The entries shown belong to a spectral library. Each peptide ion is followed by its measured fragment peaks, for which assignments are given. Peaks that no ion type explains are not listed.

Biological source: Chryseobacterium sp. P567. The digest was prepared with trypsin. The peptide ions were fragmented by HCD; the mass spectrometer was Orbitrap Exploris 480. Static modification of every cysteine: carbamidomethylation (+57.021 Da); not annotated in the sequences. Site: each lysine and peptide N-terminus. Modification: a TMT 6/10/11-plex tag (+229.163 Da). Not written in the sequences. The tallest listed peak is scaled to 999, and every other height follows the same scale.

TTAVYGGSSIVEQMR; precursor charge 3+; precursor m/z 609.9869
136.076 969 Y immonium
158.092 53 y1-NH3+
175.119 181 y1+
221.092 87 int YG
230.170 135 tag ion
278.113 56 int YGG
306.159 48 y2+
432.266 81 b2+
434.218 145 y3+
475.308 69 a3+
503.303 579 b3+
563.260 293 y4+
574.377 108 a4+
602.371 999 b4+
662.329 664 y5+
765.434 198 b5+
775.413 204 y6+
822.456 95 b6+
862.443 173 y7+
879.477 113 b7+
949.477 68 y8+
966.509 47 b8+
1006.498 78 y9+
1035.529 125 b9-H2O+
1045.508 54 y10-H2O+
1053.540 76 b9+
1063.522 254 y10+
Certainty: secure

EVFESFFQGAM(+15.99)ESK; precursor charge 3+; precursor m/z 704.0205
120.081 999 F immonium
230.170 259 tag ion
376.276 334 y1+
458.281 99 b2+
463.308 274 y2+
592.350 219 y3+
605.348 121 b3+
675.384 105 y4-CH4SO+
734.390 159 b4+
739.383 99 y4+
746.428 46 y5-CH4SO+
803.448 91 y6-CH4SO+
867.438 52 y6+
968.502 94 b6+
995.502 206 y7+
Certainty: secure

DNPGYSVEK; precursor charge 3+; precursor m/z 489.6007
136.076 956 Y immonium
159.113 269 int SV-CO
187.107 58 int SV
230.170 234 tag ion
244.157 59 y2-H2O++
345.197 117 b1+
376.276 568 y1+
431.245 94 a2+
459.240 929 b2+
487.308 107 y2-H2O+
505.318 999 y2+
556.292 57 b3+
585.318 74 a4+
604.386 256 y3+
613.314 909 b4+
673.407 36 y4-H2O+
691.419 335 y4+
748.382 161 a5+
776.377 162 b5+
845.397 211 b6-H2O+
854.479 58 y5+
863.407 123 b6+
Certainty: secure